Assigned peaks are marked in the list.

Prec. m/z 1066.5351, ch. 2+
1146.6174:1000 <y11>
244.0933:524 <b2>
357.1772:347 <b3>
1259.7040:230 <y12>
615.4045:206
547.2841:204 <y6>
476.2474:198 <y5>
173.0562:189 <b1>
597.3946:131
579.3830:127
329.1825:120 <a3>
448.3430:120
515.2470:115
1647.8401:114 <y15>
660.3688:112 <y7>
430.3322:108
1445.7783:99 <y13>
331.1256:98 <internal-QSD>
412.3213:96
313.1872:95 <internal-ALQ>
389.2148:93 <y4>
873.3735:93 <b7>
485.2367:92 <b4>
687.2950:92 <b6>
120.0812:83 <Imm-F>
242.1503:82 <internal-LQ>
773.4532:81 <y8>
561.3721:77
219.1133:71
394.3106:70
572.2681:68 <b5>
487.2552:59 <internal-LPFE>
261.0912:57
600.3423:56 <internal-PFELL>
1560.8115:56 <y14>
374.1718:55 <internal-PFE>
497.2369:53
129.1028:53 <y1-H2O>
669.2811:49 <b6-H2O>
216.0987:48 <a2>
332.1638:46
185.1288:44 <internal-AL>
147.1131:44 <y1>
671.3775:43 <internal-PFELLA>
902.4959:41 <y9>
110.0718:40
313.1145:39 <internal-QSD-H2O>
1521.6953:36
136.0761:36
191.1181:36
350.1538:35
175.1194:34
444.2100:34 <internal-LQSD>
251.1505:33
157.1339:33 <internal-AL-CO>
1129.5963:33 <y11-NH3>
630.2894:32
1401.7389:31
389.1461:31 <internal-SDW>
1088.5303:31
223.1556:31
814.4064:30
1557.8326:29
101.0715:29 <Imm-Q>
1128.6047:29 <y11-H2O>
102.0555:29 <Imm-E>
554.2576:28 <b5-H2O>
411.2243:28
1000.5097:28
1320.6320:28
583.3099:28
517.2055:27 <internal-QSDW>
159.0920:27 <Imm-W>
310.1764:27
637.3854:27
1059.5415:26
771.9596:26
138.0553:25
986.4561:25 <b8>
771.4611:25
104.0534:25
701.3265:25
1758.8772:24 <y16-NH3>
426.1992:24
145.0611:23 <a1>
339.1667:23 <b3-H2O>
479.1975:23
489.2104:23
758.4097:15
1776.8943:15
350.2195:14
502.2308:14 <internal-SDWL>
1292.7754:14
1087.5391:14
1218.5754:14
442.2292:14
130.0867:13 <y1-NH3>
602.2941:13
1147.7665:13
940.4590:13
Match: [+43.0058]-EALQSDWLPFELLASGGQK [near certain, 99%]
PTMs: carbamylation on the N-terminus
Mass error: -1.4 ppm
Bonds covered: 15 of 18
Protein: UBX domain-containing protein 6 (UBXN6, Q9BZV1)
Organism: Homo sapiens
Precursor neutral mass: 2131.056 Da

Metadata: The sample under study is from Homo sapiens. Recorded for this sample: material: bladder tissue; method: LC-MS/MS, Q Exactive HF. Peptides were produced with trypsin as the protease. Peptides were fragmented with HCD.